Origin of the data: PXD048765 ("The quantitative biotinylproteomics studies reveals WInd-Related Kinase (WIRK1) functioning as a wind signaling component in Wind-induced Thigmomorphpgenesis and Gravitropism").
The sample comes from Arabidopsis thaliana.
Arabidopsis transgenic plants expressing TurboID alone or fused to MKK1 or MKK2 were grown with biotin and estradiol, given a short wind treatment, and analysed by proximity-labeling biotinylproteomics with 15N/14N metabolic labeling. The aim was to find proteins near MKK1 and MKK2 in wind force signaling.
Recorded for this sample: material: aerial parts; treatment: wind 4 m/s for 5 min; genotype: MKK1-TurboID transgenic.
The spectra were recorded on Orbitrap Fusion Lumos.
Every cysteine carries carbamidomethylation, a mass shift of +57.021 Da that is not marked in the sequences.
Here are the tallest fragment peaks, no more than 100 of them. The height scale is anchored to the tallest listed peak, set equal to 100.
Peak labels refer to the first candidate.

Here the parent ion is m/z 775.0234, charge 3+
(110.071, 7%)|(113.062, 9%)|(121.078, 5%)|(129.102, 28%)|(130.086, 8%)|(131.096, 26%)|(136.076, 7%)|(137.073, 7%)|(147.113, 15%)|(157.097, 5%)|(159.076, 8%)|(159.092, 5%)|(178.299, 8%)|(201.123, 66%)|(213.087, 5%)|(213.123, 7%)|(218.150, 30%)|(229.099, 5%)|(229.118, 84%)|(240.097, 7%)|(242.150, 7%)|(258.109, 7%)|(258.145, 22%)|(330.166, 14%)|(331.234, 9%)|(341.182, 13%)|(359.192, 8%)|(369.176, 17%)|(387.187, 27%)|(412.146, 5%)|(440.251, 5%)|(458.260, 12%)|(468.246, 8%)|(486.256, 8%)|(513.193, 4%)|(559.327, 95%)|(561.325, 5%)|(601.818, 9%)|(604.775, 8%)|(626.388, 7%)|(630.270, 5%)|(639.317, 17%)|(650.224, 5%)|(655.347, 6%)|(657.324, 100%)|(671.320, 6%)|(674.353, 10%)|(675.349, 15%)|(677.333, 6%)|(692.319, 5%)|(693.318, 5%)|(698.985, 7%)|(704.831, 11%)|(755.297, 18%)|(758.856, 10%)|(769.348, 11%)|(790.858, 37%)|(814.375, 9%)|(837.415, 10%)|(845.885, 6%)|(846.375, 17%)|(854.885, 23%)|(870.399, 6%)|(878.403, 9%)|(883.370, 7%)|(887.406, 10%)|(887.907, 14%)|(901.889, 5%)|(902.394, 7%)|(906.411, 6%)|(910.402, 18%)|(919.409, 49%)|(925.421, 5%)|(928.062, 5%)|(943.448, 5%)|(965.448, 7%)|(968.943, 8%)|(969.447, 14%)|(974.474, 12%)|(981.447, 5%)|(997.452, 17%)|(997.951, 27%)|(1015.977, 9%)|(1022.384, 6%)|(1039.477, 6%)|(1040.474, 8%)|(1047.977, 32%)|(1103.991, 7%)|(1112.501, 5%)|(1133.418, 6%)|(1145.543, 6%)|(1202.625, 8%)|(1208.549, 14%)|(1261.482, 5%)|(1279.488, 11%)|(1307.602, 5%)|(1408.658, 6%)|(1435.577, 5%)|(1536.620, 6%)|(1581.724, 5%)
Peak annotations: 147.113: y1 | 218.150: y2 | 331.234: y3 | 559.327: y5 | 674.353: y6 | 837.415: y7 | 974.474: y8 | 1208.549: y10 | 604.775: y10++ | 1307.602: y11 | 1408.658: y12 | 704.831: y12++ | 790.858: y14++ | 854.885: y15++ | 919.409: y16++ | 968.943: y17++ | 997.452: y18++ | 1047.977: y19++ | 698.985: y19+++ | 1112.501: y20++ | 229.118: b2 | 330.166: b3 | 387.187: b4 | 486.256: b5 | 129.102: y1-H2O | 130.086: y1-NH3 | 657.324: y6-NH3 | 758.856: y14-CH4SO++ | 845.885: y15-H2O++ | 846.375: y15-NH3++ | 887.406: y16-CH4SO++ | 910.402: y16-H2O++ | 965.448: y18-CH4SO++ | 1015.977: y19-CH4SO++ | 1103.991: y20-NH3++ | 369.176: b4-H2O | 468.246: b5-H2O | 201.123: a2 | 359.192: a4 | 458.260: a5 | 769.348: prec-NH3+++ | 157.097: internal GV | 159.076: internal TG | 213.087: internal DP | 229.099: internal PM | 240.097: internal EQ-H2O | 258.109: internal EQ | 258.145: internal TGV | 110.071: imm(H) | 136.076: imm(Y) | 887.907: y16-CH4SO++ M+1 | 969.447: y17++ M+1 | 997.951: y18++ M+1
Possible peptides: {"VETGVEQGDTVSM(ox)HYDPMIAK": "99%"}
Calculated monoisotopic mass: 2322.0508 Da
Intensity explained: 74%
Protein: Methylcrotonoyl-CoA carboxylase subunit alpha, mitochondrial (MCCA, Q42523)
Position in protein: 406-426
Taxon: Arabidopsis thaliana